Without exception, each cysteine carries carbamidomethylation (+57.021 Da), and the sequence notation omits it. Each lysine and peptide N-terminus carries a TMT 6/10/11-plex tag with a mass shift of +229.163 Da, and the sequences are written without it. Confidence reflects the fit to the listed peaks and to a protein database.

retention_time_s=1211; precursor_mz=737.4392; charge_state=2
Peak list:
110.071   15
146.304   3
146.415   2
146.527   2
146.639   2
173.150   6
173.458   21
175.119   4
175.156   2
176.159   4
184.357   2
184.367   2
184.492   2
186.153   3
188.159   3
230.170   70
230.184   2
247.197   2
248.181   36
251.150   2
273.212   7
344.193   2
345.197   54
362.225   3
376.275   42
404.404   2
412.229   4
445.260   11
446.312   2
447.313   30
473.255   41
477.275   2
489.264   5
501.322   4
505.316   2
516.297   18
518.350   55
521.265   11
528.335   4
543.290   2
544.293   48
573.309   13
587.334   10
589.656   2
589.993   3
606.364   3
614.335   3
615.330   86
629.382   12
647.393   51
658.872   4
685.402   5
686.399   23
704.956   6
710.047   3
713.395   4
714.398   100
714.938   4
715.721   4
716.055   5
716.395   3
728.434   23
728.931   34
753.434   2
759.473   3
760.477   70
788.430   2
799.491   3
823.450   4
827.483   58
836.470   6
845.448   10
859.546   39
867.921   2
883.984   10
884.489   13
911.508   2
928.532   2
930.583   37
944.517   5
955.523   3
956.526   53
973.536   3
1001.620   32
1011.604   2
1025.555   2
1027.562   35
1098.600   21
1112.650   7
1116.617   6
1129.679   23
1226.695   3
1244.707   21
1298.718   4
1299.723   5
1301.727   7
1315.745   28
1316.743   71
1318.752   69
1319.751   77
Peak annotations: {"y1 +K": 376.275, "y2 +A": 447.313, "y3 +A": 518.350, "y4 +E": 647.393, "y5 +I": 760.477, "y6 +V": 859.546, "y7 +A": 930.583, "y8 +A": 1001.620, "y9 +Q": 1129.679, "b1 +D": 345.197, "b2 +Q": 473.255, "b3 +A": 544.293, "b4 +A": 615.330, "b5 +V": 714.398, "b6 +I": 827.483, "b7 +E": 956.526, "b8 +A": 1027.562, "b9 +A": 1098.600, "y4-H2O": 629.382, "y9-NH3": 1112.650, "a2": 445.260, "a3": 516.297, "a4": 587.334, "a5": 686.399, "a6": 799.491, "a7": 928.532, "p-H2O++": 728.434, "p-NH3++": 728.931, "cleaved tag": 230.170}
Candidate: DQAAVIEAAK
Confidence: confident
Modified residues: only the fixed ones; Molecular formula: C59[13C]8H114N14[15N]2O20; Matched intensity: 65%; Source protein: Dynein axonemal heavy chain 6 (DNAH6, Q9C0G6); Position in protein: 4028-4037; Species: Homo sapiens; Measured neutral mass: 1472.864 Da; Order not shown by the fragments: none

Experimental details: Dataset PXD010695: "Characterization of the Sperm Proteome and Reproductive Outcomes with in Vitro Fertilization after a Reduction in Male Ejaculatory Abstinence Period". The origin of the sample is Homo sapiens. Conditions of this sample: material: sperm from semen; clinical group: normal. Enzyme: trypsin. Acquired on Orbitrap Fusion with HCD.